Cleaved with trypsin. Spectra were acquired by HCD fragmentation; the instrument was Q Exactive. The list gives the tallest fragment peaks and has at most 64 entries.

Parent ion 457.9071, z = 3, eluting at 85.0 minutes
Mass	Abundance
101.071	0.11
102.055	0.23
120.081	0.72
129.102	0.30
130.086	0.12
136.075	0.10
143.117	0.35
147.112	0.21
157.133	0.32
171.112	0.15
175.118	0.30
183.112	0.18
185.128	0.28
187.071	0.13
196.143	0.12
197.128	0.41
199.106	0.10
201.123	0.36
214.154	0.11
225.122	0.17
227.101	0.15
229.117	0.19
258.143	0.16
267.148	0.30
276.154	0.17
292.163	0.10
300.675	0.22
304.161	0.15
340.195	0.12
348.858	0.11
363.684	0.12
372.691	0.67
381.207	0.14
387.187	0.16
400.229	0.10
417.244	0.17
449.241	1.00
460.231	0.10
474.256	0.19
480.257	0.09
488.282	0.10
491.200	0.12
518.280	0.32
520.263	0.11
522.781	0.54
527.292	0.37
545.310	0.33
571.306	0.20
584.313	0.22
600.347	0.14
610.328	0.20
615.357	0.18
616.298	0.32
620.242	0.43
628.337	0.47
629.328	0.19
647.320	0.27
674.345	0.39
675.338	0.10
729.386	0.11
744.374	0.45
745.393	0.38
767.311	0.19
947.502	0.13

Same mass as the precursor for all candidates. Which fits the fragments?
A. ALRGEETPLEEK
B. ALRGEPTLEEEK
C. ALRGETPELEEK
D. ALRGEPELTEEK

C, sequence ALRGETPELEEK.

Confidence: 0.99
Fragment annotation: 147.112 [y1]; 276.154 [y2]; 518.280 [y4]; 647.320 [y5]; 744.374 [y6]; 372.691 [y6^2]; 185.128 [b2]; 527.292 [b5]; 628.337 [b6]; 129.102 [y1-H2O]; 130.086 [y1-NH3]; 258.143 [y2-H2O]; 387.187 [y3-H2O]; 363.684 [y6-H2O^2]; 610.328 [b6-H2O]; 157.133 [a2]; 600.347 [a6]; 102.055 [Imm-E]